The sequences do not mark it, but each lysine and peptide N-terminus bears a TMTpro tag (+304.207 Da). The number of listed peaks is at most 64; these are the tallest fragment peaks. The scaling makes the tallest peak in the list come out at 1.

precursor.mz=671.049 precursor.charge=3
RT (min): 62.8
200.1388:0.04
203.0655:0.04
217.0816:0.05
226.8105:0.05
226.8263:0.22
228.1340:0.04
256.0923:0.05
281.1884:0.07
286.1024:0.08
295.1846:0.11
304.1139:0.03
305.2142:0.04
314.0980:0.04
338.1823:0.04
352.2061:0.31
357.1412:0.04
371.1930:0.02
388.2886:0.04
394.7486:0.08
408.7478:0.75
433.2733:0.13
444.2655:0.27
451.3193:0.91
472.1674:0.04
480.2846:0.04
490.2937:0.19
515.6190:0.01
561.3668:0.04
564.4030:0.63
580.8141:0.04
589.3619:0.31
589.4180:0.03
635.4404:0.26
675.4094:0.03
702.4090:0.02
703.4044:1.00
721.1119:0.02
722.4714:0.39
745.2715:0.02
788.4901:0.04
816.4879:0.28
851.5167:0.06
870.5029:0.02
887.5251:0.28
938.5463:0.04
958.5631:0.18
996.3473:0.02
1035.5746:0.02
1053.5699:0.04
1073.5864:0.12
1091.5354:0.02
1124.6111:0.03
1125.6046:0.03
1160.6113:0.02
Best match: QGVNLAADSESALK (high)
Modified residues: only the fixed ones
Theoretical neutral mass: 2010.1243 Da
Cleavages seen: 13 of 13
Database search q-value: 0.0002
Taxon: Bdellovibrio bacteriovorus
Observed mass: 2010.125 Da
Stretches of unproven order: none
Peak assignments:
| m/z | ion |
|---|---|
| 200.1388 | internal-NL-CO |
| 203.0655 | internal-DS |
| 217.0816 | internal-SE |
| 228.1340 | internal-NL |
| 286.1024 | internal-SES-H2O |
| 304.1139 | internal-SES |
| 305.2142 | tag ion |
| 371.1930 | internal-LAAD |
| 433.2733 | b1+ |
| 451.3193 | y1+ |
| 490.2937 | b2+ |
| 561.3668 | a3+ |
| 564.4030 | y2+ |
| 589.3619 | b3+ |
| 635.4404 | y3+ |
| 675.4094 | a4+ |
| 703.4044 | b4+ |
| 722.4714 | y4+ |
| 788.4901 | a5+ |
| 816.4879 | b5+ |
| 851.5167 | y5+ |
| 870.5029 | b6-NH3+ |
| 887.5251 | b6+ |
| 938.5463 | y6+ |
| 958.5631 | b7+ |
| 1053.5699 | y7+ |
| 1073.5864 | b8+ |
| 1124.6111 | y8+ |
| 1125.6046 | y8+ 13C |
| 1160.6113 | b9+ |

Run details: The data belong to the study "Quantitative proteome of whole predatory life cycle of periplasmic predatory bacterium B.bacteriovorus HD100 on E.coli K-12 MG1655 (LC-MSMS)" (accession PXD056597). The material is from Bdellovibrio bacteriovorus HD100. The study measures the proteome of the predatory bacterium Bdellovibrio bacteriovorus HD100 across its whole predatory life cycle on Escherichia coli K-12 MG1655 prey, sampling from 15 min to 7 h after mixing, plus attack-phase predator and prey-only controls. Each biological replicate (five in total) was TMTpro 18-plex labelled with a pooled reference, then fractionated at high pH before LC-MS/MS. Experimental condition: strain: HD100 and K-12 MG1655; material: cell pellet; genotype: wild type; medium: Ca/HEPES buffer. The protein sample was treated with trypsin for digestion. Note that the instrument was Orbitrap Fusion Lumos.